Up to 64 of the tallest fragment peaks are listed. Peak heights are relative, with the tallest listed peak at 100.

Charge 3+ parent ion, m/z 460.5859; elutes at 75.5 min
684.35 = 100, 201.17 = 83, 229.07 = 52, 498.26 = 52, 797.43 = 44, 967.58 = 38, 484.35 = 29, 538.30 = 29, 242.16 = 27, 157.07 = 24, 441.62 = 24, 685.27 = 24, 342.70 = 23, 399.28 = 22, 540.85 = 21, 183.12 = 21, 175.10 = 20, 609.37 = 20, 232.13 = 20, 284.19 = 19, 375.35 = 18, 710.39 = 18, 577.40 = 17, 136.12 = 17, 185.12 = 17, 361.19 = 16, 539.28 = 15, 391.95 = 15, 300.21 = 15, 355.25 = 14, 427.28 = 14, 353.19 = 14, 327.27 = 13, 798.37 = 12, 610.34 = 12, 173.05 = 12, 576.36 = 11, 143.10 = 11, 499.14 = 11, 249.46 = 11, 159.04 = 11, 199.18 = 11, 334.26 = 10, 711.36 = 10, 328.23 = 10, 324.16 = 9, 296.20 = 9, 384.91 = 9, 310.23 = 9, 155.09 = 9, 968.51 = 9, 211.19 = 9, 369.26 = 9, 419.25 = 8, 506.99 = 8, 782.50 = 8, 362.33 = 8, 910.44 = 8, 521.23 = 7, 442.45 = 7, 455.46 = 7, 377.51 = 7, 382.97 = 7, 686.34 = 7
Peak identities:
  684.35 y(5)
  201.17 a(2)
  229.07 b(2)
  498.26 y(4)
  797.43 y(6)
  967.58 y(8)
  484.35 y(8) 2+
  685.27 y(5) isotope
  342.70 y(5) 2+
  399.28 y(6) 2+
  540.85 y(9) 2+
  175.10 y(1)
  232.13 y(2)
  361.19 y(3)
  300.21 b(3)
  798.37 y(6) isotope
  576.36 y(10) 2+
  499.14 y(4) isotope
  159.04 W immonium
  968.51 y(8) isotope
  910.44 y(7)
Peptide candidates:
1. VEALGLIWHEGR: 99%
Modified residues: none; Elemental formula: C63H98N18O17; Calculated mass: 1378.7357 Da; Cleavages seen: 10 of 11; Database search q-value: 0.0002; Source protein: Glutathionylspermidine synthase family protein (N4G62_06270, A0ABU5LNY5); Protein positions: 16-27; Order taken from the database: V1-E2

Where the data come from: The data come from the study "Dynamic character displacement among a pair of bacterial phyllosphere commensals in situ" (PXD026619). The study covers Rhizobium sp. Leaf68 and Sphingomonas sp. Leaf257. Proteins were cut into peptides with trypsin. Precursors were fragmented using HCD; instrument: Orbitrap Fusion. Low-resolution MS/MS; allow 0.5 m/z on fragment masses.